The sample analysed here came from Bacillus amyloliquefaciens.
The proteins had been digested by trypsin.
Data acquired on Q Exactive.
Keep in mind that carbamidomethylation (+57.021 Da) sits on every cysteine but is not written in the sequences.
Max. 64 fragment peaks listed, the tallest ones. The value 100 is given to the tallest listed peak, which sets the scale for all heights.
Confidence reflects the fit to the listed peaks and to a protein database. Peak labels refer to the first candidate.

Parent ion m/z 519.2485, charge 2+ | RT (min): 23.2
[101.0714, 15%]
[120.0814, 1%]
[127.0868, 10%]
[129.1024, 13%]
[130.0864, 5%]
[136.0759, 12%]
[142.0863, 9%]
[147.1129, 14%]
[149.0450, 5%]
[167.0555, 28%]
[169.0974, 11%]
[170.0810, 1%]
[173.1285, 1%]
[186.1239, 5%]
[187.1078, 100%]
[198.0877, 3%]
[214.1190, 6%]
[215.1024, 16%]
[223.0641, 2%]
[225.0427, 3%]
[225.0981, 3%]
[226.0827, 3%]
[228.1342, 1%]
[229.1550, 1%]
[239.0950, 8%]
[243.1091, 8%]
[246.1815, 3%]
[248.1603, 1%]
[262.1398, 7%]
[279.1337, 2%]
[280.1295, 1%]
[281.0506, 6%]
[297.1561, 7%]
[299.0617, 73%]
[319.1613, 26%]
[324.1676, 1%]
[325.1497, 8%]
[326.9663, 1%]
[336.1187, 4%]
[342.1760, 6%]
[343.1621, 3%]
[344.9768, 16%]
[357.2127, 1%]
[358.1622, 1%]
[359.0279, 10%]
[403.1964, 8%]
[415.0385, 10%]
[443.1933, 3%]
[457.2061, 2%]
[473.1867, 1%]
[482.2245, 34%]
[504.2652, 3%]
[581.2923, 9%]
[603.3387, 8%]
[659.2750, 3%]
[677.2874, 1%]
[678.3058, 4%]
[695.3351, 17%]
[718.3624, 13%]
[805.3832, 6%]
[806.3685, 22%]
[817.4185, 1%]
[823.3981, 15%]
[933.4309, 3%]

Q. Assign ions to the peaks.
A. 147.1129 -> y1, 262.1398 -> y2, 319.1613 -> y3, 482.2245 -> y4, 581.2923 -> y5, 695.3351 -> y6, 823.3981 -> y7, 215.1024 -> b2, 343.1621 -> b3, 457.2061 -> b4, 129.1024 -> y1-H2O, 130.0864 -> y1-NH3, 678.3058 -> y6-NH3, 805.3832 -> y7-H2O, 806.3685 -> y7-NH3, 403.1964 -> y7-H2O^2, 325.1497 -> b3-H2O, 187.1078 -> a2, 186.1239 -> int. NV-CO, 214.1190 -> int. NV, 228.1342 -> int. VQ, 243.1091 -> int. QN, 336.1187 -> int. YGD, 342.1760 -> int. VQN, 101.0714 -> imm. Q, 136.0759 -> imm. Y

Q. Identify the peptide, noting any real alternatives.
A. DVQNVYGDK
Assignment confidence: very high

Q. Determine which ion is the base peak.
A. The peak at m/z 187.1078 is assigned to a2, which represents the first 2 residues (DV), charge 1+, minus CO.

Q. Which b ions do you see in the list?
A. b2, b3 and b4.

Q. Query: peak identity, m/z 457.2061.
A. The signal at m/z 457.2061 is annotated b4: the first 4 residues (DVQN), charge 1+.

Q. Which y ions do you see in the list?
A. y1, y2, y3, y4, y5, y6 and y7.